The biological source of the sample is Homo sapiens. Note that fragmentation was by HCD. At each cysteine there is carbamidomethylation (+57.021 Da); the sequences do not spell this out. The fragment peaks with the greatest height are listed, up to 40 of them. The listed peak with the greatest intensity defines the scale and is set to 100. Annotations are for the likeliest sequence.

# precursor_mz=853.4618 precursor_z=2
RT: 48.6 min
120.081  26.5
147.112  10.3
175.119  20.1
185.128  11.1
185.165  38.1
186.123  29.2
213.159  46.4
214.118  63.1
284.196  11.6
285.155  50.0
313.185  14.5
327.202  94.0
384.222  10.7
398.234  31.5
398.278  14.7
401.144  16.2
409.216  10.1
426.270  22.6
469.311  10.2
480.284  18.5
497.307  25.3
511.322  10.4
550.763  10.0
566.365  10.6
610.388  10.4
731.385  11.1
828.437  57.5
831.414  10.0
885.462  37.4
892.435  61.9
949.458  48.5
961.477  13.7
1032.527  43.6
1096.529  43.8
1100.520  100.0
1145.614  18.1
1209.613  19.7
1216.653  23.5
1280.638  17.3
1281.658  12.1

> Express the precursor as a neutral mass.
Taking the proton mass 1.00728 off the m/z and then multiplying by 2 gives 1704.909 Da.

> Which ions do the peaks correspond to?
y1	147.112
y7	892.435
y8	949.458
y9	1096.529
y10	1209.613
y11	1280.638
b2	213.159
b3	327.202
b4	426.270
b5	497.307
b6	610.388
y6-64	731.385
y7-64	828.437
y8-64	885.462
y9-64	1032.527
y10-64	1145.614
y11-64	1216.653
b5-17	480.284
a2	185.165
a4	398.278
a5	469.311
internal AI	185.128
internal VN-28	186.123
internal VN	214.118
internal VAI	284.196
internal NVA	285.155
internal VNV	313.185
internal VNVA	384.222
imm. F	120.081

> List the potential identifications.
1) LVNVAIFGPPWM(+15.99)AFK	confident

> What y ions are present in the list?
y1, y7, y8, y9, y10 and y11.

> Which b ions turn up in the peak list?
b2, b3, b4, b5 and b6.

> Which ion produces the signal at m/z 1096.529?
Identity of m/z 1096.529: y9 - the last 9 residues (FGPPWMAFK), charge 1+.

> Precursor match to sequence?
Taking 853.4604 as the calculated m/z, the error equals +1.7 ppm.